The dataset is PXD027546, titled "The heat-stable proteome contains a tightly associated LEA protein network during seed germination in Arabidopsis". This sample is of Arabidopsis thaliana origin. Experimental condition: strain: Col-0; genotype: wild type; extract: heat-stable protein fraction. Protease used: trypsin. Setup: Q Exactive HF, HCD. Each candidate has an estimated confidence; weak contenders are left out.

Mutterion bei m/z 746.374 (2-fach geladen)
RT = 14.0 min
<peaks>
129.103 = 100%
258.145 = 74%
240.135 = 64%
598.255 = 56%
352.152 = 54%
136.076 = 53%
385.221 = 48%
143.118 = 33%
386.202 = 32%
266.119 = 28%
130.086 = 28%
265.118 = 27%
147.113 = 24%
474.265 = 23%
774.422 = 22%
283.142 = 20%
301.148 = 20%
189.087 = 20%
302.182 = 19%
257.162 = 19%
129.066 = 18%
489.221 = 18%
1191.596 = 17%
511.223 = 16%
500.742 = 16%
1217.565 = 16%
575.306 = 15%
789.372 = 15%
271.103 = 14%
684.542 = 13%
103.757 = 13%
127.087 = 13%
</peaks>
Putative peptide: [Carbamyl]-EKTSQTAQTAQQK 85%
Modified residues: carbamylation on the N-terminus | Chemical formula: C59H102N20O25 | Calculated mass: 1490.7325 Da | Measured neutral mass: 1490.733 Da | Order taken from the database: E1-K2, T3-S4, Q5-T6, A10-Q11
Labelled peaks:
<peaks>
129.103 = 100% <y_1-H2O>
258.145 = 74% <y_2-NH3>
240.135 = 64% <?>
598.255 = 56% <?>
352.152 = 54% <?>
136.076 = 53% <?>
385.221 = 48% <y_3-H2O>
143.118 = 33% <?>
386.202 = 32% <y_3-NH3>
266.119 = 28% <?>
130.086 = 28% <y_1-NH3>
265.118 = 27% <?>
147.113 = 24% <y_1>
474.265 = 23% <y_4>
774.422 = 22% <y_7>
283.142 = 20% <b_2-H2O>
301.148 = 20% <b_2>
189.087 = 20% <?>
302.182 = 19% <?>
257.162 = 19% <y_2-H2O>
129.066 = 18% <?>
489.221 = 18% <b_4>
1191.596 = 17% <y_11>
511.223 = 16% <?>
500.742 = 16% <b_9-H2O^2+>
1217.565 = 16% <b_11>
575.306 = 15% <y_5>
789.372 = 15% <b_7>
271.103 = 14% <?>
684.542 = 13% <?>
103.757 = 13% <?>
127.087 = 13% <?>
</peaks>